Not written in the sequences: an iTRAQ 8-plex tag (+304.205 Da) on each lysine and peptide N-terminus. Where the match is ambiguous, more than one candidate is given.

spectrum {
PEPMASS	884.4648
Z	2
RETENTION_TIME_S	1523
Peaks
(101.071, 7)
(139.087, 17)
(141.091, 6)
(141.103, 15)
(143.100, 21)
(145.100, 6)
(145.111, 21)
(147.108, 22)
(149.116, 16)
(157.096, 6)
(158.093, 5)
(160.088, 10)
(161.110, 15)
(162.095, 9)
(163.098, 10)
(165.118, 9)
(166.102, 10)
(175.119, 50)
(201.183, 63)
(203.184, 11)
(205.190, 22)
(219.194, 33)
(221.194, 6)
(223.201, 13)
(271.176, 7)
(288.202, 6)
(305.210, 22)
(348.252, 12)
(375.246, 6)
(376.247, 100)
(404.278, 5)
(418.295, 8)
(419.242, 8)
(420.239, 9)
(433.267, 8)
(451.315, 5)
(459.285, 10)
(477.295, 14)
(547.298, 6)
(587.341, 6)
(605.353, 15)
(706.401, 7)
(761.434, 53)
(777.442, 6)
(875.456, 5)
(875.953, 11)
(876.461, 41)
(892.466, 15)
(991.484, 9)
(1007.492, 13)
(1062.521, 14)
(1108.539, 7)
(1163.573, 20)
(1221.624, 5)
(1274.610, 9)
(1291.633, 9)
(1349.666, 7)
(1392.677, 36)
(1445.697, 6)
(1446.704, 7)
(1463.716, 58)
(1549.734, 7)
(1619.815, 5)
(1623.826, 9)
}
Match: ATQTADDTLQMIR [99%]
Modified residues: only the fixed ones
Formula: C66[13C]7H126N21[15N]O26S
Calculated monoisotopic mass: 1766.9140 Da
Precursor error: +0.6 ppm
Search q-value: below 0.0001
Neutral mass: 1766.915 Da
Fragment assignments: 175.12 y1; 288.20 y2; 419.24 y3; 547.30 y4; 761.43 y6; 876.46 y7; 991.48 y8; 1062.52 y9; 1163.57 y10; 1291.63 y11; 1392.68 y12; 376.25 b1; 477.30 b2; 605.35 b3; 706.40 b4; 777.44 b5; 892.47 b6; 1007.49 b7; 1108.54 b8; 1221.62 b9; 1349.67 b10; 158.09 y1-17; 271.18 y2-17; 1274.61 y11-17; 459.29 b2-18; 587.34 b3-18; 1463.72 b11-17; 348.25 a1; 875.46 precursor-18^2+; 875.95 precursor-17^2+; 101.07 Imm-Q; 305.21 tag ion

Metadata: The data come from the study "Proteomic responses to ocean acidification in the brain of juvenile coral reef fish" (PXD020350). Origin (species): Acanthochromis polyacanthus. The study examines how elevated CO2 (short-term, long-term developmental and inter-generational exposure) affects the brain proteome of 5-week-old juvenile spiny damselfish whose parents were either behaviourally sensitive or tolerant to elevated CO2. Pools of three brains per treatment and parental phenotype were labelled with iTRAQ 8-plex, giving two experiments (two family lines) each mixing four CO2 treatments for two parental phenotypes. The sample: material: whole brain; time: juvenile, 5 weeks old; extract: protein, tryptic peptides, SCX fractionated; mixed channels: control and elevated CO2 (short-term, long-term, inter-generational) for sensitive and tolerant parental phenotypes. The protease here was trypsin. MS/MS acquired on Q Exactive HF.